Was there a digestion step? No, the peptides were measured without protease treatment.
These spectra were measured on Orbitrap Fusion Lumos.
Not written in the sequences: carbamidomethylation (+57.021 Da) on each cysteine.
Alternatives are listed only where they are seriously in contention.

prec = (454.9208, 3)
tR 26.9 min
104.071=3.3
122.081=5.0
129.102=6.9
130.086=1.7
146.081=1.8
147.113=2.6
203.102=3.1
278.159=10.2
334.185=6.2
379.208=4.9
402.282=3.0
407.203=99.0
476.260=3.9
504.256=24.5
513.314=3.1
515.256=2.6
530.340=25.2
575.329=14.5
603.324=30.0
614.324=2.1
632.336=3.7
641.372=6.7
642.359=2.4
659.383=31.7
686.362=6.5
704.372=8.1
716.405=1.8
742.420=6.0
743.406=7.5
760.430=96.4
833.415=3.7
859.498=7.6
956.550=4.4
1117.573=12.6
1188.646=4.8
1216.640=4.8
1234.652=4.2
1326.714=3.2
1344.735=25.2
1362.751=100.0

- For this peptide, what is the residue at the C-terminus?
  K = lysine.

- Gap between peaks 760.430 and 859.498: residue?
  The observed gap, 99.068, agrees with the residue mass of valine (V), 99.068.

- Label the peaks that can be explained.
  {"y1": 147.113, "y3": 402.282, "y4": 530.340, "y5": 659.383, "y6": 760.430, "y7": 859.498, "y8": 956.550, "b3": 407.203, "b4": 504.256, "b5": 603.324, "b6": 704.372, "b7": 833.415, "b9": 1117.573, "b10": 1216.640, "y1-H2O": 129.102, "y1-NH3": 130.086, "y4-NH3": 513.314, "y5-H2O": 641.372, "y5-NH3": 642.359, "y6-H2O": 742.420, "y6-NH3": 743.406, "y10-H2O": 1188.646, "b6-H2O": 686.362, "a3": 379.208, "a4": 476.260, "a5": 575.329, "prec": 1362.751, "internal TEQR": 515.256}

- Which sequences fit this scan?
  RSYPVTEQRVK (0.99)

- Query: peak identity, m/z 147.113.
  Identity of m/z 147.113: y1 - the last residue (K), charge 1+.

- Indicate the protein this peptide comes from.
  Cytoskeleton-associated protein 2-like (CKAP2L, Q8IYA6), residues 319 to 329.